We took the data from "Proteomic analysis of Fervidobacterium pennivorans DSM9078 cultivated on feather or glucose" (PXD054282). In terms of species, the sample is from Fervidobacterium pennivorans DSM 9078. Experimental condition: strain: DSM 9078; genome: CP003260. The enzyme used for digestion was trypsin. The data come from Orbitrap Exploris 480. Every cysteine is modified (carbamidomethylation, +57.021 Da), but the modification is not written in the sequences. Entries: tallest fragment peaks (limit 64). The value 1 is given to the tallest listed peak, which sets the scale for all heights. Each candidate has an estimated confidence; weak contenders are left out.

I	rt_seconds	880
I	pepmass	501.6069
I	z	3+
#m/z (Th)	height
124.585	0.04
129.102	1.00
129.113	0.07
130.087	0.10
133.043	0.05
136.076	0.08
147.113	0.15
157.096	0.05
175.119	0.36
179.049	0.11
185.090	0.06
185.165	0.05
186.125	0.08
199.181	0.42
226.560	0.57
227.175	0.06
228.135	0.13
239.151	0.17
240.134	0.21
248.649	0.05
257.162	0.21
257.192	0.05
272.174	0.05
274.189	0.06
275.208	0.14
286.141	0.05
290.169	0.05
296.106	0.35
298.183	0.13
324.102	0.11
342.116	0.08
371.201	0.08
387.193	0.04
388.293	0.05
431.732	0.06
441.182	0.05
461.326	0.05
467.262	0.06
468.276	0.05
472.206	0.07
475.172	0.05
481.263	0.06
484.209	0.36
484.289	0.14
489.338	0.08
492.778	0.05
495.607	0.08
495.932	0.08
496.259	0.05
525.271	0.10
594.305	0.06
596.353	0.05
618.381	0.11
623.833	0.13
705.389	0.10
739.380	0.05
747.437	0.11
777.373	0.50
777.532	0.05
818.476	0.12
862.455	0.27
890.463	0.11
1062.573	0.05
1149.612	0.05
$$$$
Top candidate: QKPSTVDEETIKK
Probability: 0.99
Molecular formula: C64H111N17O24
Theoretical neutral mass: 1501.7988 Da
Share of listed intensity explained: 39%
Bond coverage: 11 of 12
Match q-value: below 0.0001
From protein: Uncharacterized protein (Ferpe_0597, H9UB34)
Protein positions: 40-52
Organism: Fervidobacterium pennivorans
Neutral mass: 1501.799 Da
Labelled peaks: 129.102 [y1-H2O], 130.087 [y1-NH3], 147.113 [y1], 239.151 [b2-H2O], 240.134 [b2-NH3], 257.162 [b2], 275.208 [y2], 286.141 [PST internal], 388.293 [y3], 431.732 [y7++], 475.172 [DEET internal], 481.263 [y8++], 489.338 [y4], 495.607 [prec-H2O+++], 495.932 [prec-NH3+++], 525.271 [b5-NH3], 618.381 [y5], 623.833 [y11++], 747.437 [y6], 862.455 [y7], 1062.573 [y9], 1149.612 [y10]